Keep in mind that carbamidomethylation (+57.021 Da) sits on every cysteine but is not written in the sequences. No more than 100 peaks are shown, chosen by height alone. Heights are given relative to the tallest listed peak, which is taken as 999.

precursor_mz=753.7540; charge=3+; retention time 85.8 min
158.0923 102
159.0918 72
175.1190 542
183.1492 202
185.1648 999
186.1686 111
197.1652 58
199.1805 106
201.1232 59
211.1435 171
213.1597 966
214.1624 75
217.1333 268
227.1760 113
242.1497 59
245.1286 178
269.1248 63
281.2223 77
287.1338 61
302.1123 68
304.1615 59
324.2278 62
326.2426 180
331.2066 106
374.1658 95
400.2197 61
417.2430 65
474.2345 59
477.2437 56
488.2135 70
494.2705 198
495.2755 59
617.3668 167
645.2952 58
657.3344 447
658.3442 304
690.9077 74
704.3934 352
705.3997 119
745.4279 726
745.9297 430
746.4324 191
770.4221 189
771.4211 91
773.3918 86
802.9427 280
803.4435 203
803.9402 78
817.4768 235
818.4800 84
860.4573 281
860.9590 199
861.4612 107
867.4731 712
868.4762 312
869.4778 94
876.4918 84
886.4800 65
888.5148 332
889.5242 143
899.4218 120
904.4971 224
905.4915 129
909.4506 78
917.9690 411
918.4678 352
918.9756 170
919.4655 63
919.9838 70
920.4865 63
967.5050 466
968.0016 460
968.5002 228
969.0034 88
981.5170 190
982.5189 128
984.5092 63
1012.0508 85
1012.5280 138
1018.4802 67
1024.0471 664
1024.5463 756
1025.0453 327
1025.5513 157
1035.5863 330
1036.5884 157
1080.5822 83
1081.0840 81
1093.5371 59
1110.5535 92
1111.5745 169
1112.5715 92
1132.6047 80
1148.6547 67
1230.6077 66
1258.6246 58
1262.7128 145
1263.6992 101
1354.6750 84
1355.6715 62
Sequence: VLLVDDDARNIFALSSLLER
Certainty: probable
Error: +5.8 ppm
Intensity explained: 67%
Neutral mass: 2258.240 Da
Order not shown by the fragments: A8-R9, S16-L17
Interpreted peaks: y1 at 175.1190, y2 at 304.1615, y3 at 417.2430, y5 at 617.3668, y6 at 704.3934, y7 at 817.4768, y8 at 888.5148, y9 at 1035.5863, y10 at 1148.6547, y11 at 1262.7128, y13 2+ at 745.4279, y14 2+ at 802.9427, y15 2+ at 860.4573, y16 2+ at 917.9690, y17 2+ at 967.5050, y18 2+ at 1024.0471, y19 2+ at 1080.5822, b2 at 213.1597, b3 at 326.2426, b10 at 1111.5745, y1-NH3 at 158.0923, y2-NH3 at 287.1338, y3-NH3 at 400.2197, y16-NH3 2+ at 909.4506, a2 at 185.1648, int(LL-CO) at 199.1805, int(LS) at 201.1232, int(LL) at 227.1760, a2 13C at 186.1686, b2 13C at 214.1624, y6 13C at 705.3997, y13 2+ 13C at 745.9297, y13 2+ 13C2 at 746.4324, y14 2+ 13C at 803.4435, y14 2+ 13C2 at 803.9402, y7 13C at 818.4800, y15 2+ 13C at 860.9590, y15 2+ 13C2 at 861.4612, y8 13C at 889.5242, y16 2+ 13C at 918.4678, y16 2+ 13C2 at 918.9756, y17 2+ 13C at 968.0016, y17 2+ 13C2 at 968.5002, y17 2+ 13C3 at 969.0034, y18 2+ 13C at 1024.5463, y18 2+ 13C2 at 1025.0453, y18 2+ 13C3 at 1025.5513, y9 13C at 1036.5884, y19 2+ 13C at 1081.0840, b10 13C at 1112.5715

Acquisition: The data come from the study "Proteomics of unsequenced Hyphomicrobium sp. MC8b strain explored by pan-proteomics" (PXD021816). Organism: Hyphomicrobium sp. MC8b. Sample details: strain: MC8b; material: cells; medium: mineral minimal medium; time: exponential phase; genome: PRJEB40967. Protein digestion was performed with trypsin. The data come from Q Exactive HF.